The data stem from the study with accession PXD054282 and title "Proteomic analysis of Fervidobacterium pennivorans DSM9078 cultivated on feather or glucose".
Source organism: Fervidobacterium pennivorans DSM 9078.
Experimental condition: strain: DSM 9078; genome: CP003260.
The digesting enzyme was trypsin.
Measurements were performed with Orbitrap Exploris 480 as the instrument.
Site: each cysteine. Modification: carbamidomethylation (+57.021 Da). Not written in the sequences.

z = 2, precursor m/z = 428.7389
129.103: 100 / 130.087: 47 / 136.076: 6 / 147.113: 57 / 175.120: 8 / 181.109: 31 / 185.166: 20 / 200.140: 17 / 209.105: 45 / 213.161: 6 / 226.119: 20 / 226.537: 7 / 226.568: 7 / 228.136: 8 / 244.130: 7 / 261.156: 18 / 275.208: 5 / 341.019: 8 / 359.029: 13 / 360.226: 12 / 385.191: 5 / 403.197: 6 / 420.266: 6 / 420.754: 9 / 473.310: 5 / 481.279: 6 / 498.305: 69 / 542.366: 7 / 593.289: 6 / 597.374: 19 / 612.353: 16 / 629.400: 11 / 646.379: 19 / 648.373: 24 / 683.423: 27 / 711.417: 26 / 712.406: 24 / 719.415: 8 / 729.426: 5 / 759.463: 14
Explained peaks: y1-H2O 129.10; y1 147.11; y1-NH3 130.09; b2 209.11; a2 181.11; y6 648.37; y7 719.42; int PFGT 403.20; b6-H2O 593.29
Ranked matches:
1. HAPFGTVK (0.90)
Calculated monoisotopic mass: 855.4603 Da
Mass error: +3.5 ppm
Matched intensity: 43%
From protein: Fe-dependent oxidoreductase, alcohol dehydrogenase (Ferpe_1959, H9UER4)
Observed mass: 855.463 Da
Residues whose order the peaks leave open: P3-V7
Likely interfering peptide: IRDLGGVK (2+), giving y4 360.23; y5 473.31; b4 498.31; b7 711.42